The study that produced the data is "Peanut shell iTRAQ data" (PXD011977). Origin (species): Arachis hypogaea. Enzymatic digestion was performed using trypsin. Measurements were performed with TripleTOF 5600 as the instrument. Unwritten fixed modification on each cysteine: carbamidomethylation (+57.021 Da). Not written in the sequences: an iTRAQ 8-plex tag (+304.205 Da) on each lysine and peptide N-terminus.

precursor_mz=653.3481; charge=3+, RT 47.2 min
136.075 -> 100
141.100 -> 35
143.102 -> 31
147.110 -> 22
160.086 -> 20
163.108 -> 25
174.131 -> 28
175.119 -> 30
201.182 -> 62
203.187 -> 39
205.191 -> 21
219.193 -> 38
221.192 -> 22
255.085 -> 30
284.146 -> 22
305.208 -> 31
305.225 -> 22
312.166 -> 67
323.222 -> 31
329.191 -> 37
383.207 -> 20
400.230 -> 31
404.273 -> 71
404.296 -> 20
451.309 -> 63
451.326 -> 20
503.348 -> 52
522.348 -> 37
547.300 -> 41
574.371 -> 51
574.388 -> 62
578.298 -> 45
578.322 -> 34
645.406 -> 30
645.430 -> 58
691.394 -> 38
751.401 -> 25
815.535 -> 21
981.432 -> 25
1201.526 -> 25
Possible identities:
* VVAALGYDNGFFAPGR (99%)
Modifications: only the fixed ones | Chemical formula: C84[13C]7H136N23[15N]O24 | Precursor mass error: -7.1 ppm | Matched intensity: 42% | Protein: Beta-glucosidase (Ahy_B05g075276, A0A444Z0X0) | Position in protein: 213-228 | Taxon: Arachis hypogaea | Neutral mass: 1957.022 Da | Order not shown by the fragments: L5-G6, Y7-N9, G10-F11, P14-G15
Explained peaks:
136.075: Imm-Y
175.119: y1
312.166: y3-NH3
329.191: y3
383.207: y4-NH3
400.230: y4
404.273: b1
503.348: b2
547.300: y5
574.388: b3
645.430: b4
751.401: y7
815.535: b6